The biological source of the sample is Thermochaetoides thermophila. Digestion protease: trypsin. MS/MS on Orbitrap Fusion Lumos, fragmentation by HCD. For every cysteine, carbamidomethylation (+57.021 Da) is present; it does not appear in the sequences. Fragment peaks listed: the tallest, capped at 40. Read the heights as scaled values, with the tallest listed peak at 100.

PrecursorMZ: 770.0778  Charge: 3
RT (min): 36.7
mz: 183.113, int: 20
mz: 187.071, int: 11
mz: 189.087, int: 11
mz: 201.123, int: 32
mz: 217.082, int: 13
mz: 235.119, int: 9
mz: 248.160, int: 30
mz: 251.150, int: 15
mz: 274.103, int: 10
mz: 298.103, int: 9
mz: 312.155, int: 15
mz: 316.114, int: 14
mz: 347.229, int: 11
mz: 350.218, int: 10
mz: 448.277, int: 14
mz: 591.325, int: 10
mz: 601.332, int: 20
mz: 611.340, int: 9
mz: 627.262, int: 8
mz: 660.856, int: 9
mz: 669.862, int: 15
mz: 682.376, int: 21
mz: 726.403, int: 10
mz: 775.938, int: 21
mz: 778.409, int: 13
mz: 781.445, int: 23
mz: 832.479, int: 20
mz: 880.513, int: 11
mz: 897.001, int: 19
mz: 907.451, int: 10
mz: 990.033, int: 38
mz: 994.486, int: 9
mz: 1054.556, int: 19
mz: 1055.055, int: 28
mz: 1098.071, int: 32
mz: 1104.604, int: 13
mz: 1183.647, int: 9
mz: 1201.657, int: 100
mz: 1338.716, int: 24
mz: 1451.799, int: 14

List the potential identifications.
LSEGEELVLHPSHVVAYTVTK (confident)

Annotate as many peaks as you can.
248.160 y2, 347.229 y3, 448.277 y4, 611.340 y5, 682.376 y6, 781.445 y7, 880.513 y8, 1104.604 y10, 1201.657 y11, 601.332 y11²⁺, 1338.716 y12, 669.862 y12²⁺, 1451.799 y13, 726.403 y13²⁺, 775.938 y14²⁺, 832.479 y15²⁺, 897.001 y16²⁺, 990.033 y18²⁺, 1054.556 y19²⁺, 1098.071 y20²⁺, 201.123 b2, 1183.647 y11-H2O, 660.856 y12-H2O²⁺, 183.113 b2-H2O, 312.155 b3-H2O, 627.262 b6-H2O, 187.071 int(EG), 189.087 int(SE-CO), 217.082 int(SE), 235.119 int(HP), 251.150 int(LH), 274.103 int(SEG), 298.103 int(EGE-H2O), 316.114 int(EGE), 350.218 int(VLH), 591.325 int(PSHVVA), 1055.055 y19²⁺ M+1

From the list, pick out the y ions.
y2, y3, y4, y5, y6, y7, y8, y10, y11, y12, y13, y14, y15, y16, y18, y19 and y20.

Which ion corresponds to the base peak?
m/z 1201.657 is labelled y11, which refers to the last 11 residues (PSHVVAYTVTK), charge 1+.

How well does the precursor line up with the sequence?
m/z (calc) = 770.0776; error = +0.2 ppm.

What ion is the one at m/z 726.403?
mz=726.403; ion=y13²⁺; description=the last 13 residues (LHPSHVVAYTVTK), charge 2+